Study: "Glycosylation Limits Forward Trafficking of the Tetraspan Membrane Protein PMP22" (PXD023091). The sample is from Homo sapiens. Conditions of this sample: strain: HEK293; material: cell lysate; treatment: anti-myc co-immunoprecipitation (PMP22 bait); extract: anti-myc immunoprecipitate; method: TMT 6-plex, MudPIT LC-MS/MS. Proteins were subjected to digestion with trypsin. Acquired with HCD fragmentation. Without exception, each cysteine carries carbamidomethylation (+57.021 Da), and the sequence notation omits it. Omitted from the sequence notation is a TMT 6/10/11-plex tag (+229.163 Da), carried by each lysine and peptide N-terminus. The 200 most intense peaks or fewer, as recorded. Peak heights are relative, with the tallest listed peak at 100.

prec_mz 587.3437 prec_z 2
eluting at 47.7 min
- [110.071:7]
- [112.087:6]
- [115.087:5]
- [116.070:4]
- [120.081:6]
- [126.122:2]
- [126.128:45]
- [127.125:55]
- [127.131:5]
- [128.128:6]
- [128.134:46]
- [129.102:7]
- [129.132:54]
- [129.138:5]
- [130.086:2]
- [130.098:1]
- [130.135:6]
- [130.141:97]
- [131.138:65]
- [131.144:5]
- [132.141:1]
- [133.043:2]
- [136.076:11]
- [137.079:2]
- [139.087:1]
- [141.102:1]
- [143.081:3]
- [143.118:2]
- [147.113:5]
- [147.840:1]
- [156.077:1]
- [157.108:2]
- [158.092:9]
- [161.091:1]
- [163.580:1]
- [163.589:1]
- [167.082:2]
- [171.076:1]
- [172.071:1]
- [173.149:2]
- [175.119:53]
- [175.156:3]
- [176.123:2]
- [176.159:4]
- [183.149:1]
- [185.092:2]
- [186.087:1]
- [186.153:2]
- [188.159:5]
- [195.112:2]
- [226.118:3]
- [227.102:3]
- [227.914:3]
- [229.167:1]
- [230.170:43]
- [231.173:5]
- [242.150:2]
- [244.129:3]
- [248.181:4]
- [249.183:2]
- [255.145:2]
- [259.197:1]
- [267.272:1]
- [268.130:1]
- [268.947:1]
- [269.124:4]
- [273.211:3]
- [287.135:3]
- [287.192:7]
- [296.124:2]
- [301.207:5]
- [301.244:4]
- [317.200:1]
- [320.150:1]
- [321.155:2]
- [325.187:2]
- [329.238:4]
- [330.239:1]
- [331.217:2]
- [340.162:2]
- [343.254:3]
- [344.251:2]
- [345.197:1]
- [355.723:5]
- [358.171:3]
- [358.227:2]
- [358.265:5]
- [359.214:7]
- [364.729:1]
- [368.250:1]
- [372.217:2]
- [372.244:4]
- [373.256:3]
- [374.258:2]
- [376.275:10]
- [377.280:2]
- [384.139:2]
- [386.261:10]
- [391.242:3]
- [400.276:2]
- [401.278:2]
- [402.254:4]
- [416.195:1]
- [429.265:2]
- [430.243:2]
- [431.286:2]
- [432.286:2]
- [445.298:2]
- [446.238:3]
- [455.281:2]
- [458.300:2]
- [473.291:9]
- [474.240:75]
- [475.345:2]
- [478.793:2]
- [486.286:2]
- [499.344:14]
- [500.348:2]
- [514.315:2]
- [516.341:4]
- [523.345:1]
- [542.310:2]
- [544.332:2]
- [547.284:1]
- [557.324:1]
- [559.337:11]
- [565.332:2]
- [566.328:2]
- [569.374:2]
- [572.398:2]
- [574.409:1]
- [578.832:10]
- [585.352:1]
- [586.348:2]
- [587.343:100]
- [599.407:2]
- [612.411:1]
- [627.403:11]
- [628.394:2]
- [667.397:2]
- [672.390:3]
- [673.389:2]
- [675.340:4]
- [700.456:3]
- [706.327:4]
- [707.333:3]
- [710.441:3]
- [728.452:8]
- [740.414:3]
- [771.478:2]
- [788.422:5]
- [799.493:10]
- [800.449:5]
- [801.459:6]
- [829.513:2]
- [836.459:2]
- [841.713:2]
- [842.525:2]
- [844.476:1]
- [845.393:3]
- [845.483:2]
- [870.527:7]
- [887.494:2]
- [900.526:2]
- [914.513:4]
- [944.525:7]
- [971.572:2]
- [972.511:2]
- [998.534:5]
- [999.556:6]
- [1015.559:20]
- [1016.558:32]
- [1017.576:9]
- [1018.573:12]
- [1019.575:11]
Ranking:
1. GVLQTAAER	99%
Elemental formula: C47[13C]4H89N14[15N]O16
Theoretical neutral mass: 1172.6716 Da
Precursor error: +1.0 ppm
Matched intensity: 60%
Bond coverage: 8 of 8
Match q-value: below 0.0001
Stretches of unproven order: none
Explained peaks: imm(R-NH3) (112.087); tag reporter (126.122); tag reporter (126.128); tag reporter (127.125); tag reporter (127.131); tag reporter (128.128); tag reporter (128.134); tag reporter (129.132); tag reporter (129.138); tag reporter (130.135); tag reporter (130.141); tag reporter (131.138); tag reporter (131.144); tag reporter isotope (132.141); y1-H2O (157.108); y1-NH3 (158.092); y1 (175.119); y1 isotope (176.123); internal-TAA-H2O (226.118); whole tag (230.170); whole tag isotope (231.173); internal-TAA (244.129); a1 (259.197); y2-NH3 (287.135); b1 (287.192); y3-NH3 (358.171); a2 (358.265); b2-H2O (368.250); b2 (386.261); y4 (446.238); b3 (499.344); b3 isotope (500.348); y5 (547.284); prec-NH3^2 (578.832); prec^2 (587.343); a4 (599.407); b4 (627.403); y6 (675.340); a5 (700.456); b5-H2O (710.441); b5 (728.452); y7 (788.422); b6 (799.493); a7 (842.525); b7 (870.527); y8 (887.494)